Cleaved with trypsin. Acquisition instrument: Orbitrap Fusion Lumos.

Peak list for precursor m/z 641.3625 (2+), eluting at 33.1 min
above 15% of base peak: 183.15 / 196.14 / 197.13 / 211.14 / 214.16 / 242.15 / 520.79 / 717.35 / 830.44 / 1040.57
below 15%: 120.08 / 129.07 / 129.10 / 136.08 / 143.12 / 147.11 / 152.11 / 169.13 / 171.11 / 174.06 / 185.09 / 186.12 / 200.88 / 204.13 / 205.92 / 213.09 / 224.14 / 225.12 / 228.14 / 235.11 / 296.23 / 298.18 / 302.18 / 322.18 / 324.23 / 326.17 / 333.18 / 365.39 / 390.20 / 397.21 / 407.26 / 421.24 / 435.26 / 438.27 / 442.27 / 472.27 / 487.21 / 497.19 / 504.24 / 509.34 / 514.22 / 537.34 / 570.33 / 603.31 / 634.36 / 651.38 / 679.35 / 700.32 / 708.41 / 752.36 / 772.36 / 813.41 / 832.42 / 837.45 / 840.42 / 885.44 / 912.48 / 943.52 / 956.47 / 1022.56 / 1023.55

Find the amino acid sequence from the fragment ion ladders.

The precursor has m/z 641.3625 and charge 2+, which gives a neutral mass of 1280.710 Da.

The y series is read from the C-terminus and starts from water plus a proton (19.018):
y1 147.11: +128.09 = K
y2 204.13: +57.02 = G
y3 333.18: +129.05 = E
y4 390.20: +57.02 = G
y5 504.24: +114.04 = N
y6 603.31: +99.07 = V
y7 717.35: +114.04 = N
y8 830.44: +113.09 = L/I
y9 943.52: +113.08 = L/I
y10 1040.57: +97.05 = P
From the end of the y ladder to the whole peptide (MH+): 241.15 = a gap that could be L/I + Q

These steps get as far as {241.15}PLLNVNGEGK, leaving the gaps open. Each L may be isoleucine.

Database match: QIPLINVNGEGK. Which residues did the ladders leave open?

241.15 = QI (calculated 241.143)
The whole peptide comes to 1280.709 Da, against 1280.710 measured.

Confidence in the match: secure, 99%
Identified fragments: 129.10 y1-H2O | 147.11 y1 | 183.15 int IP-CO | 186.12 y2-H2O | 204.13 y2 | 211.14 int IP | 214.16 a2 | 224.14 b2-H2O | 225.12 b2-NH3 | 228.14 int IN | 242.15 b2 | 322.18 b3-NH3 | 324.23 int IPL | 333.18 y3 | 390.20 y4 | 435.26 b4-NH3 | 438.27 int PLIN | 472.27 y9 2+ | 487.21 y5-NH3 | 504.24 y5 | 520.79 y10 2+ | 537.34 int PLINV | 603.31 y6 | 651.38 int PLINVN | 700.32 y7-NH3 | 717.35 y7 | 813.41 y8-NH3 | 830.44 y8 | 943.52 y9 | 1022.56 y10-H2O | 1023.55 y10-NH3 | 1040.57 y10